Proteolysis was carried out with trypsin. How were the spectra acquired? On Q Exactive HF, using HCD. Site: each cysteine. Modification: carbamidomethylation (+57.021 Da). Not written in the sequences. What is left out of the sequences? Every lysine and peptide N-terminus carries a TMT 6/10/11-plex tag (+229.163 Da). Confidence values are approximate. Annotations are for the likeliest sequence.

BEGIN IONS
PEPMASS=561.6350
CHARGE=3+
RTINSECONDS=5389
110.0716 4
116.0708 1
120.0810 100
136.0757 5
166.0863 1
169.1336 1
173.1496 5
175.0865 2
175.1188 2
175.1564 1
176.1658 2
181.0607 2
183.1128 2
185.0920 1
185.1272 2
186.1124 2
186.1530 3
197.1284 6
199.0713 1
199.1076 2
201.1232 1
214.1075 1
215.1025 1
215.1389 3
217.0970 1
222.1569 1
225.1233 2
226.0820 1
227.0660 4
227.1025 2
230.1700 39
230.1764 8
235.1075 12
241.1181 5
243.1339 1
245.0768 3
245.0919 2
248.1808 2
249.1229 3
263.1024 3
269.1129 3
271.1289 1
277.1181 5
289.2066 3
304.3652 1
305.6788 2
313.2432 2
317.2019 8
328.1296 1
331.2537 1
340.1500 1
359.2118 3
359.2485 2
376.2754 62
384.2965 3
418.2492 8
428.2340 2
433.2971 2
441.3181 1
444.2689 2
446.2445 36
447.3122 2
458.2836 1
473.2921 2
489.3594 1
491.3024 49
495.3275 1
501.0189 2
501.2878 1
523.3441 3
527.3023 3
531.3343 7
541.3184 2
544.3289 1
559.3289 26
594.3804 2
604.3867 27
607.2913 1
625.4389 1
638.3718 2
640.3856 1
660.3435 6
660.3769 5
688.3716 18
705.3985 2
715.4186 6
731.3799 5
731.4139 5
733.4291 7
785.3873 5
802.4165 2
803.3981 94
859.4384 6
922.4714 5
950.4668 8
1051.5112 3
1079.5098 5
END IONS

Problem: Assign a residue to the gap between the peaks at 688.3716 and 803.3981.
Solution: gap=115.0265; residue=aspartate (D); residue mass=115.0269

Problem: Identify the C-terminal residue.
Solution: Residue: lysine (K).

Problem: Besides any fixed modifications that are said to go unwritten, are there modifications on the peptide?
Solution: No, nothing to report.

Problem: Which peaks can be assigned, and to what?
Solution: 376.2754 y1, 491.3024 y2, 604.3867 y3, 733.4291 y4, 317.2019 b1, 446.2445 b2, 559.3289 b3, 688.3716 b4, 803.3981 b5, 950.4668 b6, 1079.5098 b7, 359.2485 y1-NH3, 473.2921 y2-H2O, 715.4186 y4-H2O, 428.2340 b2-H2O, 541.3184 b3-H2O, 785.3873 b5-H2O, 289.2066 a1, 418.2492 a2, 531.3343 a3, 660.3769 a4, 922.4714 a6, 1051.5112 a7, 215.1389 int EL-CO, 225.1233 int EL-H2O, 227.0660 int ED-H2O, 235.1075 int DF-CO, 243.1339 int EL, 245.0768 int ED, 249.1229 int FE-CO, 263.1024 int DF, 277.1181 int FE, 120.0810 imm F, 230.1700 intact tag

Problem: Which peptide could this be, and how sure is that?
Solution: SELEDFELDK
Assignment confidence: 99%

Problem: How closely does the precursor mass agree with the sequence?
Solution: The calculated m/z comes out at 561.6345, for an error of +0.9 ppm.

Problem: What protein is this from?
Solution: Fanconi anemia group I protein (FANCI, Q9NVI1), residues 716 to 725.